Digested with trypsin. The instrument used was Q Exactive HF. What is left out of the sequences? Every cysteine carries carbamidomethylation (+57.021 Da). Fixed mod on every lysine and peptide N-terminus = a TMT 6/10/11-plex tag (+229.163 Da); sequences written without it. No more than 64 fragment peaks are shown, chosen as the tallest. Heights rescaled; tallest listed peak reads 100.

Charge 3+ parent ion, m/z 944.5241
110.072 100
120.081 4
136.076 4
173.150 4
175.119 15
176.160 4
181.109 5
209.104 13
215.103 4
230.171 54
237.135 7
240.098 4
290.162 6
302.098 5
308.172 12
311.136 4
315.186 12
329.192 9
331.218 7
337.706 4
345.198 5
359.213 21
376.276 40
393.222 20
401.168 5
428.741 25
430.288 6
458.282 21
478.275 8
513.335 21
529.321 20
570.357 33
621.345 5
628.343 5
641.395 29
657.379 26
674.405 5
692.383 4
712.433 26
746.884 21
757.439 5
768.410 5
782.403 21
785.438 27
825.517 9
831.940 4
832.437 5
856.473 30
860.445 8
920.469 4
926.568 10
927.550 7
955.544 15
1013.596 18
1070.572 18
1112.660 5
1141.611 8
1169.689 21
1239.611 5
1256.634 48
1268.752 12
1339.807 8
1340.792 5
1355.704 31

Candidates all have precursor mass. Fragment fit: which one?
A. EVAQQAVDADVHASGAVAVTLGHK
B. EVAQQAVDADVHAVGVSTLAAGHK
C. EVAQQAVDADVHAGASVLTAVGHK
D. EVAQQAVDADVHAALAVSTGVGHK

B, that is, EVAQQAVDADVHAVGVSTLAAGHK. Matched b and y ions per candidate: 18 for A, 26 for B, 18 for C and 19 for D.

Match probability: 99%
Peak identities: 376.28 (y1), 513.34 (y2), 570.36 (y3), 641.40 (y4), 712.43 (y5), 825.52 (y6), 926.57 (y7), 1013.60 (y8), 1112.66 (y9), 1169.69 (y10), 1268.75 (y11), 359.21 (b1), 458.28 (b2), 529.32 (b3), 657.38 (b4), 785.44 (b5), 856.47 (b6), 955.54 (b7), 1070.57 (b8), 1141.61 (b9), 1256.63 (b10), 1355.70 (b11), 746.88 (b12^2+), 782.40 (b13^2+), 831.94 (b14^2+), 860.45 (b15^2+), 768.41 (b5-NH3), 1239.61 (b10-NH3), 331.22 (a1), 430.29 (a2), 757.44 (a5), 927.55 (a7), 181.11 (int HA-CO), 209.10 (int HA), 215.10 (int VD), 237.14 (int VH), 302.10 (int DAD), 308.17 (int VHA), 401.17 (int VDAD), 110.07 (H immonium), 230.17 (whole tag), 832.44 (b14^2+ 13C)